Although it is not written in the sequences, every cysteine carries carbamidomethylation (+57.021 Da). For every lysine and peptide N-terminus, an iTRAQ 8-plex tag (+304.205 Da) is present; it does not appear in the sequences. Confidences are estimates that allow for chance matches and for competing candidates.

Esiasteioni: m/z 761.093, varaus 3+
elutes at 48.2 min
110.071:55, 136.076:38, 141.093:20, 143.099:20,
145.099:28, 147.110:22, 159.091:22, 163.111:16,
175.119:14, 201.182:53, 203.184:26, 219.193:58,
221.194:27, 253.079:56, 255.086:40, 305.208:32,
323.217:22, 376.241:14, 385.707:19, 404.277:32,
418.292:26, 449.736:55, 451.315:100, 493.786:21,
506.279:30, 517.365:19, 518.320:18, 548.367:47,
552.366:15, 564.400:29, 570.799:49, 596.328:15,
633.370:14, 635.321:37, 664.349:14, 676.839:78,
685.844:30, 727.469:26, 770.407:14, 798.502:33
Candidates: {"NVHDQLEETIAYLK": "98%"}
Formula: C88[13C]14H165N25[15N]2O31
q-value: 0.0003
Source protein: Laminin subunit alpha-1 (C7M84_018410, A0A3R7MLL1)
Protein's organism: Penaeus vannamei
Observed mass: 2280.257 Da
Order taken from the database: N1-V2, H3-D4
What each peak is: immonium H at 110.071 | immonium Y at 136.076 | b4^2 at 385.707 | b5^2 at 449.736 | y1 at 451.315 | b6^2 at 506.279 | b2 at 518.320 | y2 at 564.400 | b7^2 at 570.799 | b8^2 at 635.321 | b9-H2O^2 at 676.839 | b9^2 at 685.844 | y3 at 727.469 | b4 at 770.407 | y4 at 798.502

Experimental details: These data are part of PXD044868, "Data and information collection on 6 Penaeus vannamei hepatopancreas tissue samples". The material is from Penaeus vannamei. Sample details: material: hepatopancreas; treatment: white spot syndrome virus infection; time: 12 h post infection. For digestion, trypsin was used. Run on Q Exactive HF.